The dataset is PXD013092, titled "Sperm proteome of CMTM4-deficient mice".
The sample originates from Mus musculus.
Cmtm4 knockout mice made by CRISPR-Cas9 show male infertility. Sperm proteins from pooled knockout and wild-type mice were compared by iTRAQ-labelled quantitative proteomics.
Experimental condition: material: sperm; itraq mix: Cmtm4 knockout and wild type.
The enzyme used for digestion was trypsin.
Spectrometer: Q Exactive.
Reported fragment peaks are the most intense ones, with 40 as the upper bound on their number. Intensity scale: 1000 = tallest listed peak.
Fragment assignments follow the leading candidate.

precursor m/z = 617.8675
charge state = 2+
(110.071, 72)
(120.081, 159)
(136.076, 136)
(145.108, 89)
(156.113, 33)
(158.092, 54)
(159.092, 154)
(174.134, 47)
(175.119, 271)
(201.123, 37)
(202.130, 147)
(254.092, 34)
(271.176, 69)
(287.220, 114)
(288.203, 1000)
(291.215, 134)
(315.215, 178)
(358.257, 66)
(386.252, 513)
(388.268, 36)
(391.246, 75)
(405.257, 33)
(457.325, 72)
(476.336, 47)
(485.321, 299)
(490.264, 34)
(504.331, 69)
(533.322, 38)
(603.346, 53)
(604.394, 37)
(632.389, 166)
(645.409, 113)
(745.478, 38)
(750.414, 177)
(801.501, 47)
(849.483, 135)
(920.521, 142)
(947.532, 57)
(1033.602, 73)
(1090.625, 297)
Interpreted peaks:
* 175.119 = y1
* 288.203 = y2
* 490.264 = y4
* 603.346 = y5
* 750.414 = y6
* 849.483 = y7
* 920.521 = y8
* 1033.602 = y9
* 202.130 = b1
* 315.215 = b2
* 386.252 = b3
* 485.321 = b4
* 632.389 = b5
* 745.478 = b6
* 947.532 = b8
* 158.092 = y1-17
* 271.176 = y2-17
* 174.134 = a1
* 287.220 = a2
* 358.257 = a3
* 457.325 = a4
* 604.394 = a5
* 201.123 = int. IS
* 120.081 = Imm-F
* 145.108 = tag ion
Proposed sequence: (+144.10)-GLAVFISDIR
Reliability: firm, 99%
PTMs: an iTRAQ 4-plex tag on the N-terminus
Chemical formula: C54[13C]3H95N14[15N]O15
Calculated mass: 1233.7203 Da
Share of listed intensity explained: 75%